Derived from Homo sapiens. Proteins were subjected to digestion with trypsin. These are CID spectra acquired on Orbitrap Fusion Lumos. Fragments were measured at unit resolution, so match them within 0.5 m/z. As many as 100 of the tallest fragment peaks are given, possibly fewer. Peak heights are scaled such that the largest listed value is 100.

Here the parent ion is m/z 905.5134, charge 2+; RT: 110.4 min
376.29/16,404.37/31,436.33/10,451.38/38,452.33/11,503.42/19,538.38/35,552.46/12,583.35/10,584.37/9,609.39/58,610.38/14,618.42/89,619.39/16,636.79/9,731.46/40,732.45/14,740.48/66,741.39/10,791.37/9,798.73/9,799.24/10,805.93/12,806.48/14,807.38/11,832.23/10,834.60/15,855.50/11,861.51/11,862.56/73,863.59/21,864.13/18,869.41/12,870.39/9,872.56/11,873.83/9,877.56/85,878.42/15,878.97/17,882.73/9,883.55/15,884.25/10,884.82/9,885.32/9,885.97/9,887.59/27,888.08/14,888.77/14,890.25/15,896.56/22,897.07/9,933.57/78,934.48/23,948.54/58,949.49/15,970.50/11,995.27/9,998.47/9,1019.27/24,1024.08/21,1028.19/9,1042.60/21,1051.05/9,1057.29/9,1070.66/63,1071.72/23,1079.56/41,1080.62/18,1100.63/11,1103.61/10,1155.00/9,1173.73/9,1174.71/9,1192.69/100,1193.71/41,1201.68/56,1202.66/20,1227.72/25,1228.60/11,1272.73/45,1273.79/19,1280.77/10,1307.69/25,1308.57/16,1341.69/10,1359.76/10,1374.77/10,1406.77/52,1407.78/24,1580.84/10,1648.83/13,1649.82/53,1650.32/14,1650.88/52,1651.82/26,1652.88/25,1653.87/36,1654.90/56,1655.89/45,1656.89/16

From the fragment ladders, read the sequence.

Precursor record: m/z 905.5134 | charge 2+ | neutral mass 1809.012 Da.

y ions, from the C-terminus, starting at water plus a proton (19.018):
y1 451.38: +432.36 = K(+304.21)
y2 538.38: +87.00 = S
y3 609.39: +71.01 = A
y4 740.48: +131.09 = M
y5 877.56: +137.08 = H
y6 948.54: +70.98 = A
y7 1079.56: +131.02 = M
y8 1192.69: +113.13 = L/I
y9 1307.69: +115.00 = D
y10 1406.77: +99.08 = V
Whole peptide (MH+) minus the last y ion: 403.25 = V with the terminal +304.21

b ladder (N-terminus first), start = proton (1.007):
b1 404.37: +403.36 = V with the terminal +304.21
b2 503.42: +99.05 = V
b3 618.42: +115.00 = D
b4 731.46: +113.04 = L/I
b5 862.56: +131.10 = M
b6 933.57: +71.01 = A
b7 1070.66: +137.09 = H
b8 1201.68: +131.02 = M
b9 1272.73: +71.05 = A
b10 1359.76: +87.03 = S
Subtract the last b ion from the whole peptide (MH+, less water): 432.25 = K(+304.21)

Result: (+304.21)-VVDLMAHMASK(+304.21), 1809.014 Da (calculated). The ladders do not distinguish L from I.

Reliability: 99%
Peak identities:
- a(1), 376.29
- b(1), 404.37
- y(1), 451.38
- y(1)+i, 452.33
- b(2), 503.42
- y(2), 538.38
- y(3), 609.39
- y(3)+i, 610.38
- b(3), 618.42
- b(3)+i, 619.39
- b(4), 731.46
- b(4)+i, 732.45
- y(4), 740.48
- y(4)+i, 741.39
- b(5), 862.56
- b(5)+i, 863.59
- y(5), 877.56
- y(5)+i, 878.42
- parent-H2O^2, 896.56
- b(6), 933.57
- b(6)+i, 934.48
- y(6), 948.54
- y(6)+i, 949.49
- b(7), 1070.66
- b(7)+i, 1071.72
- y(7), 1079.56
- y(7)+i, 1080.62
- y(8)-H2O, 1174.71
- y(8), 1192.69
- y(8)+i, 1193.71
- b(8), 1201.68
- b(8)+i, 1202.66
- b(9), 1272.73
- b(9)+i, 1273.79
- y(9), 1307.69
- y(9)+i, 1308.57
- b(10)-H2O, 1341.69
- b(10), 1359.76
- y(10), 1406.77
- y(10)+i, 1407.78